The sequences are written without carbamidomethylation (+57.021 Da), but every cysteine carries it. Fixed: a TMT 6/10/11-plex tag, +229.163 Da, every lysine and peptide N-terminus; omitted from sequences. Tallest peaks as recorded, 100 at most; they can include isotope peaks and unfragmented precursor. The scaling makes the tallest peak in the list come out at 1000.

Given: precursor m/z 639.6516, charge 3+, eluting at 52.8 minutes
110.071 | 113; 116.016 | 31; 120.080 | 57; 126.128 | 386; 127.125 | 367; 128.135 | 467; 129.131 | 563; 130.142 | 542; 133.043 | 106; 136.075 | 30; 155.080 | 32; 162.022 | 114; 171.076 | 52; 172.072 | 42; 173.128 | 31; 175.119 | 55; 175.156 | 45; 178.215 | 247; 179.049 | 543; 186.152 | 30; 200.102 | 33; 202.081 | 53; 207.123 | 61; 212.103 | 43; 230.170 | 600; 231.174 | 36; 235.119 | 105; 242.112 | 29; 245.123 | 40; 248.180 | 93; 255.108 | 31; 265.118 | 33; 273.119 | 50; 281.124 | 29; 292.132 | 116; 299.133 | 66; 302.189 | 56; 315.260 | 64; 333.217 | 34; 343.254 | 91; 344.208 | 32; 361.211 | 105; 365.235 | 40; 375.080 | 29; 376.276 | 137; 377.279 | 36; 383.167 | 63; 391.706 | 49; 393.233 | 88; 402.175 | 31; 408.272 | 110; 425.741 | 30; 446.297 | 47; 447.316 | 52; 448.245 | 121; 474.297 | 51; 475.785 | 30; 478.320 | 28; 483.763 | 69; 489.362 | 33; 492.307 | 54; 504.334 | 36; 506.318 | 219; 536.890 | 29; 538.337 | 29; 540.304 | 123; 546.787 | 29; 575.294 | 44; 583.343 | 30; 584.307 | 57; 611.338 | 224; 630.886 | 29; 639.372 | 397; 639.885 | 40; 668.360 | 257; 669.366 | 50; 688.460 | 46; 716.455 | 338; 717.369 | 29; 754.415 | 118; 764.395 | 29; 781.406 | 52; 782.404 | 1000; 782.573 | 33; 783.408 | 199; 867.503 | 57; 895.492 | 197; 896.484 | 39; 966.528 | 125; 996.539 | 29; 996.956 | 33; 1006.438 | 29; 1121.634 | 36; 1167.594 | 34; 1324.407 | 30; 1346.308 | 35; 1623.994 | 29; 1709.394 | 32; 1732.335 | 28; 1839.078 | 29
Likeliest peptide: YFAGNLASGGAAGATSLC - 0.99
Modified residues: only the fixed ones | Chemical formula: C80[13C]4H130N21[15N]O27S | Matched intensity: 58% | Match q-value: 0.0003 | Precursor neutral mass: 1915.933 Da | Termini: one end was not made by the enzyme | Order not shown by the fragments: S8-G10, A11-S16
Annotation: 782.40 b5+, 230.17 intact tag, 129.13 reporter, 179.05 y1+, 130.14 reporter, 128.14 reporter, 126.13 reporter, 127.13 reporter, 668.36 b4+, 611.34 b3+, 783.41 b5+ isotope, 895.49 b6+, 966.53 b7+, 540.30 b2+, 292.13 y2+, 133.04 Imm-C(cam), 393.23 b1+, 120.08 Imm-F, 202.08 internal-SGG, 669.37 b4+ isotope, 273.12 internal-ASGG, 365.24 a1+, 231.17 intact tag isotope, 1167.59 b10+, 200.10 internal-GAA, 136.08 Imm-Y, 583.34 a3+, 764.40 b5-H2O+

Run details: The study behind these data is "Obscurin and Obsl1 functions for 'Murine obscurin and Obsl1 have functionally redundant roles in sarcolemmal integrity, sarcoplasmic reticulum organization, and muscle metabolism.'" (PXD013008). Sampled organism(s): Mus musculus. Sample conditions: run type: fraction series; material: soleus muscle. Protease: trypsin. The peptide ions were fragmented by HCD; the mass spectrometer was LTQ Orbitrap Elite.